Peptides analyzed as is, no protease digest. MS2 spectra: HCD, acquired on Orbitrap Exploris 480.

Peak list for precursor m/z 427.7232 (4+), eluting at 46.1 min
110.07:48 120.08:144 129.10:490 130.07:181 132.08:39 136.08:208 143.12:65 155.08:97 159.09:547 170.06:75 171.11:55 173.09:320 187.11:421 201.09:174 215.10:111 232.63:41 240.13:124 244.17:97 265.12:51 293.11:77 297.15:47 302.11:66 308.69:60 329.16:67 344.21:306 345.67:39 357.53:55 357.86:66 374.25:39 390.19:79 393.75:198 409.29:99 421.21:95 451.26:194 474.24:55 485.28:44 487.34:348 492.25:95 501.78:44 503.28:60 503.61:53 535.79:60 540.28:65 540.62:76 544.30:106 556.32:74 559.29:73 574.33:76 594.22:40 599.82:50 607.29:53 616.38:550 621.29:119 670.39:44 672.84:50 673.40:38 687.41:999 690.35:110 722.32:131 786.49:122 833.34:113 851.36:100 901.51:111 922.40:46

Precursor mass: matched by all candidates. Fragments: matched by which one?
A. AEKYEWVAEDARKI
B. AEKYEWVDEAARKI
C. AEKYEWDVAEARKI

The answer is AEKYEWDVAEARKI, option C.

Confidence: almost certain
Marked peaks: 136.08: imm(Y) | 143.12: internal-VA-CO | 159.09: imm(W) | 171.11: internal-VA | 173.09: a2 | 187.11: internal-DV-CO | 201.09: b2 | 215.10: internal-DV | 244.17: y4²⁺ | 265.12: internal-YE-CO | 293.11: internal-YE | 302.11: internal-WD | 308.69: y5²⁺ | 344.21: y6²⁺ | 393.75: y7²⁺ | 421.21: internal-EKY | 451.26: y8²⁺ | 474.24: b4-H2O | 485.28: internal-EARK | 487.34: y4 | 492.25: b4 | 535.79: y9-NH3²⁺ | 544.30: y9²⁺ | 594.22: internal-YEWD | 599.82: y10-H2O²⁺ | 607.29: internal-KYEW | 616.38: y5 | 621.29: b5 | 670.39: y6-NH3 | 687.41: y6 | 690.35: y11²⁺ | 901.51: y8 | 922.40: b7